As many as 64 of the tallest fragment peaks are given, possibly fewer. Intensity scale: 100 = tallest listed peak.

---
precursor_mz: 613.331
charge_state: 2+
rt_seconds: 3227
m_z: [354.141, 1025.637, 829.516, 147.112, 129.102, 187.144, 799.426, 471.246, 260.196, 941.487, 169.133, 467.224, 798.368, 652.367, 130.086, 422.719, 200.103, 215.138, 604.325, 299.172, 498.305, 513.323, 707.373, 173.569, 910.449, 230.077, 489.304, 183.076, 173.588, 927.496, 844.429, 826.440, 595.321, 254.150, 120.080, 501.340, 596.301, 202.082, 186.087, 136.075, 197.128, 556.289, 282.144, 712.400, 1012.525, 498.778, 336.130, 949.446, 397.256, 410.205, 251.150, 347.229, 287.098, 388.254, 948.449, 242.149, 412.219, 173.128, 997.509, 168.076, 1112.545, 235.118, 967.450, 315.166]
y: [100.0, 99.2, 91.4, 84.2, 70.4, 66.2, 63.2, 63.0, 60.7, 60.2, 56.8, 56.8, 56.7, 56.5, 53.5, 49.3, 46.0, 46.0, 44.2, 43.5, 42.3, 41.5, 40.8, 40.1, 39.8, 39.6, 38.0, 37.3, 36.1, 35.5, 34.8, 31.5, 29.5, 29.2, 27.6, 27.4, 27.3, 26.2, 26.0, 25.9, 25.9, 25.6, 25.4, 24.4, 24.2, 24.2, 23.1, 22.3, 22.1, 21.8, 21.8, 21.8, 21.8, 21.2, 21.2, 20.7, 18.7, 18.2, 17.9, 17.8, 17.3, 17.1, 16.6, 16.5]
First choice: QGIQFYTQLK
Confidence: 99%
Runners-up: n/a
Chemical formula: C57H88N14O16; Theoretical neutral mass: 1224.6503 Da; Explained intensity: 32%; Bonds covered: 8 of 9; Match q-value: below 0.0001; Protein: Methylmalonate-semialdehyde/malonate-semialdehyde dehydrogenase [acylating], mitochondrial (Aldh6a1, Q9EQ20); Protein positions: 501-510; Neutral mass: 1224.647 Da; Residues whose order the peaks leave open: Q1-G2
Fragment assignments: 120.080 (imm F); 129.102 (y1-H2O); 130.086 (y1-NH3); 136.075 (imm Y); 147.112 (y1); 168.076 (b2-H2O); 186.087 (b2); 260.196 (y2); 282.144 (b3-NH3); 299.172 (b3); 388.254 (y3); 410.205 (b4-NH3); 489.304 (y4); 556.289 (b5-H2O); 604.325 (parent-H2O^2); 652.367 (y5); 799.426 (y6); 927.496 (y7); 948.449 (b8-H2O); 949.446 (b8-NH3)

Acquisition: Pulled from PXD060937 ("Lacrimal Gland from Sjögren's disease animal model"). The biological source of the sample is Mus musculus. The study compares the lacrimal gland proteome of a mouse model of Sjögren's disease and aqueous-deficient dry eye with wild-type control mice. Lacrimal glands from 38-week-old male NOD-derived NOR/LtJ mice and age- and sex-matched BALB/c controls were analysed by label-free quantitative proteomics. Recorded for this sample: material: lacrimal gland; strain: BALB/c; health: healthy control; time: 38 weeks of age; extract: urea lysate, S-Trap tryptic digest. The peptides come from proteins digested with trypsin. Fragment spectra were generated by HCD and measured on Orbitrap Fusion ETD.